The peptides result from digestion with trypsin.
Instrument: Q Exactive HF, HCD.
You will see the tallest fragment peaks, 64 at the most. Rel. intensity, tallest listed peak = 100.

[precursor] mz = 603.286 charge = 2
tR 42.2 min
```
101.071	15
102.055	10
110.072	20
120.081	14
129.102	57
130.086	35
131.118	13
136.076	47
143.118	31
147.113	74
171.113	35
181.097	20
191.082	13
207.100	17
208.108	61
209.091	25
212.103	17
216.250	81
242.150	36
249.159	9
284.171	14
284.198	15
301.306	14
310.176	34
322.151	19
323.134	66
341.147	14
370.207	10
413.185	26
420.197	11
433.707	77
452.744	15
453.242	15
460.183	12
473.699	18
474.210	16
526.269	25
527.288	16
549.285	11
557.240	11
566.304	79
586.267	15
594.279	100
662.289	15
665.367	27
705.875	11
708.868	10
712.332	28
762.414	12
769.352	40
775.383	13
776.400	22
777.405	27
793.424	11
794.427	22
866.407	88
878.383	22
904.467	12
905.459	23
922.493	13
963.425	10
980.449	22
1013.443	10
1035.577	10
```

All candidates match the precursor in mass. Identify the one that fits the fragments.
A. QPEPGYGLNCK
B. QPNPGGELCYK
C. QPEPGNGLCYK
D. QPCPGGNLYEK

B: QPNPGGELCYK.

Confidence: 99%
Fragment ions: 101.071 [a(1)] | 102.055 [immonium E] | 129.102 [y(1)-H2O] | 130.086 [y(1)-NH3] | 136.076 [immonium Y] | 147.113 [y(1)] | 208.108 [b(2)-H2O] | 209.091 [b(2)-NH3] | 212.103 [internal-PN] | 310.176 [y(2)] | 322.151 [b(3)-H2O] | 323.134 [b(3)-NH3] | 341.147 [internal-PGGE] | 413.185 [y(3)] | 433.707 [y(8)++] | 526.269 [y(4)] | 557.240 [internal-PGGELC] | 594.279 [parent-H2O++] | 662.289 [b(7)-H2O] | 712.332 [y(6)] | 769.352 [y(7)] | 866.407 [y(8)] | 878.383 [b(9)-H2O] | 963.425 [y(9)-NH3] | 980.449 [y(9)]